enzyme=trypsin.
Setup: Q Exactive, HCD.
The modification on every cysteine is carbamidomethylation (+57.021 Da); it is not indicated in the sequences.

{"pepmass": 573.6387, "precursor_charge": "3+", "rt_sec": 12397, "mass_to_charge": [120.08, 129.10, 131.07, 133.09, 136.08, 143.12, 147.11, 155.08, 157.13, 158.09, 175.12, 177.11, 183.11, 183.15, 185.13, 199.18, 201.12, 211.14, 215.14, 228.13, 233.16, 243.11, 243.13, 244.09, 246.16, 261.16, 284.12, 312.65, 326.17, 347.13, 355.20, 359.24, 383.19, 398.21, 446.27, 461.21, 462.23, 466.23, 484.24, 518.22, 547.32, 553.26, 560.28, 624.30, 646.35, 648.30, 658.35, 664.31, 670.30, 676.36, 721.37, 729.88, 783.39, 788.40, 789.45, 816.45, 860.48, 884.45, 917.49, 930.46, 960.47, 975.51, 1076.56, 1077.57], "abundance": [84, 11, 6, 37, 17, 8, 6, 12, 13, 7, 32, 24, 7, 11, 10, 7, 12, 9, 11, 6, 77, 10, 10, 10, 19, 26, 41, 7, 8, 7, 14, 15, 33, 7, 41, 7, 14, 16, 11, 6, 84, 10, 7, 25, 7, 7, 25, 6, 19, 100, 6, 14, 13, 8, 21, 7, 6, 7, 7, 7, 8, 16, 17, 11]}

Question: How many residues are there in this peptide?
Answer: Its length is 16 residues.

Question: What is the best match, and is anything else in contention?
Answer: FLPGEVTS[+27.9949]AIETSLAR (0.90)

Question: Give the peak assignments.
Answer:
ion	m/z
y1	175.12
y2	246.16
y3	359.24
y4	446.27
y5	547.32
y6	676.36
y7	789.45
y8	860.48
y9	975.51
y10	1076.56
y14++	729.88
b2	261.16
b9	930.46
y1-NH3	158.09
y6-H2O	658.35
a2	233.16
int PG	155.08
int AI-CO	157.13
int VT-H2O	183.11
int LP-CO	183.15
int AI	185.13
int VT	201.12
int LP	211.14
int IE-CO	215.14
int IE	243.13
int PGE	284.12
int PGEV	383.19
int PGEVT	484.24
immonium F	120.08

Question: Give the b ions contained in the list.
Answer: b2 and b9.